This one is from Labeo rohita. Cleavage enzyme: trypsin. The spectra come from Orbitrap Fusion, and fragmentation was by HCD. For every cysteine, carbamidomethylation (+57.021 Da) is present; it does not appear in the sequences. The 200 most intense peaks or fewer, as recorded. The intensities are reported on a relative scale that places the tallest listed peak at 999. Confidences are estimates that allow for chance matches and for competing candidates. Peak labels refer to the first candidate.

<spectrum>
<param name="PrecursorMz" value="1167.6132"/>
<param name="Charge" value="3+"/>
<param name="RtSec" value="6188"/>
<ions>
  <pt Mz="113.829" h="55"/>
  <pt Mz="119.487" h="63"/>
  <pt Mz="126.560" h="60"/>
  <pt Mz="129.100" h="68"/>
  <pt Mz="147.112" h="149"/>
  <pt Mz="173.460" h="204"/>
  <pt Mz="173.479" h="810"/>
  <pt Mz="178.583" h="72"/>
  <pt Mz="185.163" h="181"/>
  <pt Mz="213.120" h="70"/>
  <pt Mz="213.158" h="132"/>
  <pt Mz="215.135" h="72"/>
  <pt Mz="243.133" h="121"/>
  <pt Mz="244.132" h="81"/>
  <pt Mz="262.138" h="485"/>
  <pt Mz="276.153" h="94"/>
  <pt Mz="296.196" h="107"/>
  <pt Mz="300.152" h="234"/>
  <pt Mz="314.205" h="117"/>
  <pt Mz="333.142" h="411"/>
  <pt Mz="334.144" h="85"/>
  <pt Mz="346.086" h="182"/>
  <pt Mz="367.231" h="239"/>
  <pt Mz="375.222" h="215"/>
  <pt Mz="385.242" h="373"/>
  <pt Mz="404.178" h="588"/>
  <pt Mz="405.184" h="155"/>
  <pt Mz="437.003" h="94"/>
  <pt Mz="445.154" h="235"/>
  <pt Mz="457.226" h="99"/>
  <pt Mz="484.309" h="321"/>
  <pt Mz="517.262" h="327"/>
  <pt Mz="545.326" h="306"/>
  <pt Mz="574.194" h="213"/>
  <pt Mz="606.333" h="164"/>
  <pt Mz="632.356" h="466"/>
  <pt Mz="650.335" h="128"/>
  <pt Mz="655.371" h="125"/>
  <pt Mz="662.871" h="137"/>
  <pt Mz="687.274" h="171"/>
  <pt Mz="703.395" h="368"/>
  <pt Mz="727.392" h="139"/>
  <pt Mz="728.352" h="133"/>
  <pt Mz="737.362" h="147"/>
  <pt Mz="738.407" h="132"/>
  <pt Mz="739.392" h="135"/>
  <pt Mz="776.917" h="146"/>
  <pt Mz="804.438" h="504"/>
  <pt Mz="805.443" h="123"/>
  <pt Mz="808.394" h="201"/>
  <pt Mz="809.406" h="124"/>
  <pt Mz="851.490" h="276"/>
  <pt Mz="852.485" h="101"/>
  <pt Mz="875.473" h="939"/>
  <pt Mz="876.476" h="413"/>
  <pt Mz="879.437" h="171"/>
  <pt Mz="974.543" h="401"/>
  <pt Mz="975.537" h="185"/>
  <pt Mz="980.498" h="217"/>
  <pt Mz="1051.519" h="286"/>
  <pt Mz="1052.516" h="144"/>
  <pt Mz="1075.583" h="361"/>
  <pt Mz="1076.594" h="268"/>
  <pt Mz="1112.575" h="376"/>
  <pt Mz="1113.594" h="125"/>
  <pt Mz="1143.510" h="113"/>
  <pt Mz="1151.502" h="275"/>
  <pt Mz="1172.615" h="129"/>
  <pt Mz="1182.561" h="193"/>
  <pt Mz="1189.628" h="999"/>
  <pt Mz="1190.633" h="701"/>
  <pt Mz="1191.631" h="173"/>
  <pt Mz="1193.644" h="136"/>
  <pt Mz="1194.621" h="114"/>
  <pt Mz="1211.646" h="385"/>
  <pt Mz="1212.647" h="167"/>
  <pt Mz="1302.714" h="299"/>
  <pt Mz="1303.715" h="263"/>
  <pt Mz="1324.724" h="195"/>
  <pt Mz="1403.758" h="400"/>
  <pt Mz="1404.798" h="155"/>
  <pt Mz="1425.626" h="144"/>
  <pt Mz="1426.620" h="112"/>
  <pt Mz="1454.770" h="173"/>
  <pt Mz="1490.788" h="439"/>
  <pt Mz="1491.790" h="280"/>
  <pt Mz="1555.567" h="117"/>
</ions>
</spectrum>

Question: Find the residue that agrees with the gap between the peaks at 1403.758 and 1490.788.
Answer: It works out to 87.030, which fits serine (S) (residue mass 87.032).

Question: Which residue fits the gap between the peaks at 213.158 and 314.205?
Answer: The gap equals 101.047 and corresponds to threonine (T), which has a residue mass of 101.048.

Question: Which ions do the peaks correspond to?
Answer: 147.11: y1 +K, 262.14: y2 +D, 375.22: y3 +I, 545.33: y5 +GL, 632.36: y6 +S, 703.40: y7 +A, 804.44: y8 +T, 875.47: y9 +A, 974.54: y10 +V, 1075.58: y11 +T, 1189.63: y12 +N, 1302.71: y13 +L, 1403.76: y14 +T, 1490.79: y15 +S, 213.16: b2 +VI, 314.21: b3 +T, 385.24: b4 +A, 484.31: b5 +V, 655.37: b7 +GN, 1112.58: b11, 1211.65: b12 +V, 1324.72: b13 +I, 129.10: y1-H2O, 244.13: y2-H2O, 1172.62: y12-NH3, 296.20: b3-H2O, 367.23: b4-H2O, 738.41: b8-H2O, 739.39: b8-NH3, 851.49: b9-H2O, 1193.64: b12-H2O, 1194.62: b12-NH3, 185.16: a2, 215.14: IT internal, 243.13: IE internal, 346.09: DDD internal, 445.15: VDDD internal, 457.23: DVIE internal, 805.44: y8 iso1, 876.48: y9 iso1, 1076.59: y11 iso1, 1190.63: y12 iso1, 1191.63: y12 iso2, 1212.65: b12 iso1, 1303.72: y13 iso1, 1491.79: y15 iso1

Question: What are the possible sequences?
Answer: VITAVGNTIQDVIEVDDDLSTLNTVATASGLIDK, high, 99%